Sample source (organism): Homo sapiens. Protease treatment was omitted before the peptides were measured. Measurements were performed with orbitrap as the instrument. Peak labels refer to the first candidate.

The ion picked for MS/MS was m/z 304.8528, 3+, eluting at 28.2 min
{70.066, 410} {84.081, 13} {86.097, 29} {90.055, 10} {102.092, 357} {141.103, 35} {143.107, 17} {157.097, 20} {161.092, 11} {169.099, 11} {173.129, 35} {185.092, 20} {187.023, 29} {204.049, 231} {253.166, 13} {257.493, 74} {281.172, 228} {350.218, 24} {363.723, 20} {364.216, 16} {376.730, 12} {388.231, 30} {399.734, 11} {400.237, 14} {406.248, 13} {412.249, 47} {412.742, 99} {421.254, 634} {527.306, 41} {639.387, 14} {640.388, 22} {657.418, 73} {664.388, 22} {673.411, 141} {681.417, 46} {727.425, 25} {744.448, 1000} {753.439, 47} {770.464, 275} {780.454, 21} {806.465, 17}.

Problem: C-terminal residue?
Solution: Alanine, i.e. A.

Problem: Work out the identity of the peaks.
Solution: y7 = 744.448; y8^2+ = 421.254; P immonium = 70.066; y8^3+ = 281.172; y8-NH3^2+ = 412.742; y6 = 657.418; b8^2+ = 412.249; internal PSLRAR = 681.417; y5-NH3 = 527.306; a2 = 141.103; y4 = 388.231; L/I immonium = 86.097; y7-NH3 = 727.425; y6-NH3 = 640.388; y7-H2O^2+ = 363.723; internal PS-CO = 157.097; internal PS = 185.092; b8-NH3 = 806.465; y7-NH3^2+ = 364.216; b7^2+ = 376.730; b2 = 169.099; y2 = 161.092; y1 = 90.055

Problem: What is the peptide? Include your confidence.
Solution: APSLRARAA - very strong